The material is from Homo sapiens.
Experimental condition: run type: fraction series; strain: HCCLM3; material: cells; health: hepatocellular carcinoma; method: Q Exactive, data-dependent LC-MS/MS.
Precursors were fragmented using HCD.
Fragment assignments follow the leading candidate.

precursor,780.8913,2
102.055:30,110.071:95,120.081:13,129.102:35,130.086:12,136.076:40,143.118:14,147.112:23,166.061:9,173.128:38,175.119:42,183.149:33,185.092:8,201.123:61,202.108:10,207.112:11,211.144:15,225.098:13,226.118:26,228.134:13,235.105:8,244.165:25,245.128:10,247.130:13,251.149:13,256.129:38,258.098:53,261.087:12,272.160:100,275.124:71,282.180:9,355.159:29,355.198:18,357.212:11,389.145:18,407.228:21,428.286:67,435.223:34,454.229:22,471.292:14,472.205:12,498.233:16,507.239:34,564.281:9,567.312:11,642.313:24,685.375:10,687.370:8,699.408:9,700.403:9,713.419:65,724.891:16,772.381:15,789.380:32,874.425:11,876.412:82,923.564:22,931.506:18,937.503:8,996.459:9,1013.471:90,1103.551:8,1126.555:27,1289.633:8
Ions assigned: 110.071 [imm(H)], 120.081 [imm(F)], 136.076 [imm(Y)], 173.128 [a2], 175.119 [y1], 201.123 [b2], 225.098 [internal-HS], 244.165 [a3], 251.149 [internal-IH], 272.160 [b3], 407.228 [a4], 435.223 [b4], 472.205 [y3], 498.233 [y8-H2O^2], 507.239 [y8^2], 642.313 [y5], 772.381 [precursor-NH3^2], 789.380 [y6], 876.412 [y7], 1013.471 [y8], 1126.555 [y9]
Top candidate: SLAYIHSFGIC[+57.0215]HR
Estimated confidence: 99%
Modifications: carbamidomethylation on C11
Chemical formula: C70H105N21O18S
Theoretical neutral mass: 1559.7667 Da
Mass error: +0.9 ppm
Intensity explained: 49%
Bonds covered: 9 of 12
Protein's organism: Homo sapiens
Measured neutral mass: 1559.768 Da
Order taken from the database: S1-L2, G9-I10, C11-H12